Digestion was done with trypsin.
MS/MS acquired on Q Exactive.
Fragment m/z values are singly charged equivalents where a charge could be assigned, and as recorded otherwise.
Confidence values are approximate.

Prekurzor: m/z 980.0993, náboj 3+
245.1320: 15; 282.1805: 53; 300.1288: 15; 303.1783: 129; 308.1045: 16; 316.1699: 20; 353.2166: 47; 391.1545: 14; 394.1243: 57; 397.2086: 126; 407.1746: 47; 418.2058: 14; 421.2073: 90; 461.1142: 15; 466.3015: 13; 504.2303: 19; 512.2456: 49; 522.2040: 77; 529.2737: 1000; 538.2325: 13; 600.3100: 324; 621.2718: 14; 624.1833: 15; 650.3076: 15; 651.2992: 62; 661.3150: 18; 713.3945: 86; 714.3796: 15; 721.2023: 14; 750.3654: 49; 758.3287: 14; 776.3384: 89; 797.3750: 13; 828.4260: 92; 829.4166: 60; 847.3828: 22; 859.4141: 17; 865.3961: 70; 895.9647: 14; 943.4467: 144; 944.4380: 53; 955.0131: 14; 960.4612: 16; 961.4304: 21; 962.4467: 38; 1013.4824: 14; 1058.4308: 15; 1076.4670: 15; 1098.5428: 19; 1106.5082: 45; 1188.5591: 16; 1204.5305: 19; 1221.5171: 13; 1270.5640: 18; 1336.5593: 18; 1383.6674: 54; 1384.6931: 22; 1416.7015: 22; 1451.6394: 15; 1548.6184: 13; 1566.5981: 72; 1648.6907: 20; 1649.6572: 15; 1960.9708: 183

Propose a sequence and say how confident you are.
AIPALDTYDANNLDDDDYDDLAPEQR (confidence 99%)

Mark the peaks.
303.1783 = y2, 529.2737 = y4, 600.3100 = y5, 713.3945 = y6, 828.4260 = y7, 943.4467 = y8, 1106.5082 = y9, 1221.5171 = y10, 1336.5593 = y11, 1566.5981 = y13, 282.1805 = b3, 353.2166 = b4, 466.3015 = b5, 960.4612 = b9, 512.2456 = y4-NH3, 1204.5305 = y10-NH3, 1548.6184 = y13-H2O, 1013.4824 = b10-H2O, 300.1288 = int. ANN, 394.1243 = int. DDY, 397.2086 = int. PALD, 461.1142 = int. DDDD, 661.3150 = int. PALDTY